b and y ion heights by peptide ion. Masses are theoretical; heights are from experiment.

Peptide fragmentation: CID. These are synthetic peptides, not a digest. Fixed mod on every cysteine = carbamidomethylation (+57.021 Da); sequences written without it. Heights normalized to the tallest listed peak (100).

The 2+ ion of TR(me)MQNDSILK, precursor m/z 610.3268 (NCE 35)
260.197	25	y2
272.172	2	b2
373.281	3	y3
380.674	2	b6(2+)
403.212	2	b3
409.224	1	y7(2+)
424.190	8	b7(2+)
460.313	63	y4
480.732	4	b8(2+)
531.271	4	b4
537.274	2	b9(2+)
559.803	1	y9(2+)
575.340	3	y5
645.314	3	b5
689.383	2	y6
760.341	89	b6
817.441	2	y7
847.373	30	b7
948.482	12	y8
960.457	100	b8
1073.541	74	b9

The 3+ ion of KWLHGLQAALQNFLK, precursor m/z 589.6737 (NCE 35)
214.636	2	b3(2+)
260.197	5	y2
261.158	2	y4(2+)
283.166	4	b4(2+)
311.677	3	b5(2+)
325.187	2	y5(2+)
368.219	12	b6(2+)
381.729	9	y6(2+)
407.265	4	y3
417.248	3	y7(2+)
428.266	5	b3
432.248	44	b7(2+)
452.766	7	y8(2+)
467.767	62	b8(2+)
503.285	100	b9(2+)
516.795	12	y9(2+)
521.308	20	y4
559.827	44	b10(2+)
565.325	19	b4
573.338	3	y10(2+)
601.848	2	y11(2+)
622.346	6	b5
623.856	21	b11(2+)
649.367	46	y5
670.378	27	y12(2+)
680.878	6	b12(2+)
726.920	12	y13(2+)
735.430	20	b6
754.412	21	b13(2+)
762.451	68	y6
810.954	59	b14(2+)
819.959	66	y14(2+)
833.488	49	y7
863.489	8	b7
904.525	51	y8
934.526	17	b8
1005.563	5	b9
1032.584	11	y9
1118.647	3	b10
1202.689	4	y11

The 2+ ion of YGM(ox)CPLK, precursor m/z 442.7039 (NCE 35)
147.113	16	y1
221.092	25	b2
260.197	4	y2
332.661	16	y5(2+)
357.250	31	y3
361.172	3	y6(2+)
368.127	20	b3
517.280	50	y4
528.158	13	b4
625.211	4	b5
664.316	65	y5
721.337	100	y6
738.295	42	b6

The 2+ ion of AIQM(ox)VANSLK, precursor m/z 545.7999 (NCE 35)
185.128	5	b2
260.197	3	y2
313.187	7	b3
347.229	15	y3
453.739	100	y8(2+)
460.222	9	b4
461.272	23	y4
510.281	3	y9(2+)
532.309	32	y5
559.291	12	b5
630.328	14	b6
631.377	17	y6
744.371	8	b7
778.413	27	y7
831.403	4	b8
906.471	26	y8
944.487	6	b9

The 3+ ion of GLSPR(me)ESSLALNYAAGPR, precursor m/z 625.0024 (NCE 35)
258.145	2	b3
272.172	13	y2
317.669	1	y6(2+)
329.193	80	y3
355.198	2	b4
374.690	6	y7(2+)
400.230	72	y4
414.714	4	b8(2+)
431.233	13	y8(2+)
466.751	8	y9(2+)
471.267	100	y5
506.775	79	b10(2+)
523.293	4	y10(2+)
525.314	1	b5
563.317	84	b11(2+)
610.325	5	y12(2+)
634.331	59	y6
701.870	58	b13(2+)
737.388	46	b14(2+)
741.389	2	b7
748.374	92	y7
772.907	78	b15(2+)
801.418	21	b16(2+)
808.431	6	y15(2+)
828.421	6	b8
849.944	3	b17(2+)
851.947	20	y16(2+)
861.458	32	y8
932.495	11	y9
941.505	12	b9
1012.542	23	b10
1125.626	6	b11
1239.669	1	b12

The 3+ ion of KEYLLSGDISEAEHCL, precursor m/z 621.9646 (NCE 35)
258.145	2	b2
292.133	6	y2
315.139	2	y5(2+)
324.192	5	b5(2+)
367.708	5	b6(2+)
379.661	3	y6(2+)
421.208	5	b3
423.177	23	y7(2+)
429.191	39	y3
453.732	6	b8(2+)
479.719	8	y8(2+)
510.274	27	b9(2+)
534.292	14	b4
537.232	5	y9(2+)
553.790	32	b10(2+)
558.234	50	y4
565.743	24	y10(2+)
609.259	42	y11(2+)
629.271	35	y5
647.376	23	b5
653.830	35	b12(2+)
665.801	5	y12(2+)
718.351	45	b13(2+)
722.343	5	y13(2+)
734.408	9	b6
758.314	32	y6
786.881	20	b14(2+)
791.430	3	b7
803.875	5	y14(2+)
845.346	62	y7
866.896	100	b15(2+)
868.396	29	y15(2+)
906.457	30	b8
958.430	9	y8
1019.541	20	b9
1106.573	5	b10
1130.478	3	y10

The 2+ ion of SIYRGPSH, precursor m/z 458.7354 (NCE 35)
156.077	37	y1
201.123	13	b2
243.109	4	y2
277.146	7	y5(2+)
337.685	3	b6(2+)
340.162	6	y3
358.677	64	y6(2+)
364.187	6	b3
381.201	7	b7(2+)
397.183	19	y4
415.219	10	y7(2+)
520.288	24	b4
553.284	17	y5
577.309	10	b5
674.362	9	b6
716.347	100	y6
761.394	81	b7